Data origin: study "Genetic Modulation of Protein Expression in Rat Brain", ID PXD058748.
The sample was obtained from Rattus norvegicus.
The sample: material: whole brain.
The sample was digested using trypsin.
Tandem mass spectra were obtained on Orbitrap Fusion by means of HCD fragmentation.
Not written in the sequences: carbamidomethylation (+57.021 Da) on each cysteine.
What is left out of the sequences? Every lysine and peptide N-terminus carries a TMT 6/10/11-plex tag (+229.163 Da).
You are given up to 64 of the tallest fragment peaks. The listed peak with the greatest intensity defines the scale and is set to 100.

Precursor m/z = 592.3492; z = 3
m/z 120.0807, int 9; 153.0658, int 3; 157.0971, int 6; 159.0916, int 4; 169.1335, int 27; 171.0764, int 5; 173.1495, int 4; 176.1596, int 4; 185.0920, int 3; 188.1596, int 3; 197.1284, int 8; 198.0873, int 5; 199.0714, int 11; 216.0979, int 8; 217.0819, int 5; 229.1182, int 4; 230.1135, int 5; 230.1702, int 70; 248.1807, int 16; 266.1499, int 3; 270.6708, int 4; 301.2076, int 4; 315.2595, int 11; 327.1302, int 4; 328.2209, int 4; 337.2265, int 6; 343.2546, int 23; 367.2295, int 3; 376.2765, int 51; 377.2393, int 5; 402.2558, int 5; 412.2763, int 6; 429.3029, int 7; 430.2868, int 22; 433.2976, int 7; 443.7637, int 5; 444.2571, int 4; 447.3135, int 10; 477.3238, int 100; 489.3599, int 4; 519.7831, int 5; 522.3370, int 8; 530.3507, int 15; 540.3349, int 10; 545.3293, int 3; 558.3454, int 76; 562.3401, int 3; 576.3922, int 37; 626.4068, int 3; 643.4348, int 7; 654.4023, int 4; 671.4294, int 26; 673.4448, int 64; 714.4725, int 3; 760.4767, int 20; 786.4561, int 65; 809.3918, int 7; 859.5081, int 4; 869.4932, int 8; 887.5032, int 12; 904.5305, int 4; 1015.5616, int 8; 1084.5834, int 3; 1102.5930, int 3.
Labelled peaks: y1 at 376.2765, y2 at 477.3238, y3 at 576.3922, y4 at 673.4448, y4 2+ at 337.2265, y5 at 760.4767, b1 at 343.2546, b2 at 430.2868, b3 at 558.3454, b4 at 671.4294, b5 at 786.4561, b6 at 887.5032, b7 at 1015.5616, b8 at 1102.5930, y4-H2O 2+ at 328.2209, b2-H2O at 412.2763, b3-H2O at 540.3349, b4-NH3 at 654.4023, b6-H2O at 869.4932, b8-H2O at 1084.5834, a1 at 315.2595, a3 at 530.3507, a4 at 643.4348, a6 at 859.5081, internal SP-CO at 157.0971, internal PV-CO at 169.1335, internal SP at 185.0920, internal PV at 197.1284, internal SQ-H2O at 198.0873, internal DT-H2O at 199.0714, internal SQ at 216.0979, internal DT at 217.0819, internal LD at 229.1182, internal TQ at 230.1135, intact tag at 230.1702
First choice: ISQLDTQSPVTK [99%]
Mods: only the fixed ones | Elemental formula: C72[13C]8H137N17[15N]2O25 | Error: +0.9 ppm | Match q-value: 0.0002 | From protein: Pyridine nucleotide-disulfide oxidoreductase domain-containing protein 2 (Pyroxd2, Q68FT3) | Protein positions: 365-376 | Precursor neutral mass: 1774.026 Da | Order taken from the database: none